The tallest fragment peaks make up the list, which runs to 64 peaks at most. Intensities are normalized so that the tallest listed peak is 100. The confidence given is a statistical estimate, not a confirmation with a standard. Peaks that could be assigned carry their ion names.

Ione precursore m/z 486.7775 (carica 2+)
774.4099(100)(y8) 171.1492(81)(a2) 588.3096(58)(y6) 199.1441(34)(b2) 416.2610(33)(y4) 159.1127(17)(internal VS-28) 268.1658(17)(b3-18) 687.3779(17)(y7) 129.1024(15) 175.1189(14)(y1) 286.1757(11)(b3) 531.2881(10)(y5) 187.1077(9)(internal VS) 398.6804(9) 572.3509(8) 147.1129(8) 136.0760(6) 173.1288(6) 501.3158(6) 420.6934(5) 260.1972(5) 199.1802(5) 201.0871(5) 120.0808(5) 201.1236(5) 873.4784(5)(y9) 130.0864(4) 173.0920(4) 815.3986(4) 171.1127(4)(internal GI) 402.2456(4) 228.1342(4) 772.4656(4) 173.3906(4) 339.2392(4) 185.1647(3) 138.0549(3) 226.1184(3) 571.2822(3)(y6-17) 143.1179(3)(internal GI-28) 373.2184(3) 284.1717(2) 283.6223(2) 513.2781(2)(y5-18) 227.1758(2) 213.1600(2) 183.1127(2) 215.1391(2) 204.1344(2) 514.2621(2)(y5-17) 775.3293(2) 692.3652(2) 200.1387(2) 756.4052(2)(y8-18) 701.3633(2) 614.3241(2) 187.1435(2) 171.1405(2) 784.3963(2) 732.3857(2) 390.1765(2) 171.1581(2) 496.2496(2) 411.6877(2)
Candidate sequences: {"VVSVGDGIAR": "almost certain, 99%"}
PTMs: none; Chemical formula: C41H73N13O14; Precursor error: +0.5 ppm; Intensity explained: 71%

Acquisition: Sample conditions: organism: human gut microbiota; material: fecal microbes (stool). Enzyme: trypsin. Fragment spectra were generated by HCD and measured on Orbitrap Fusion.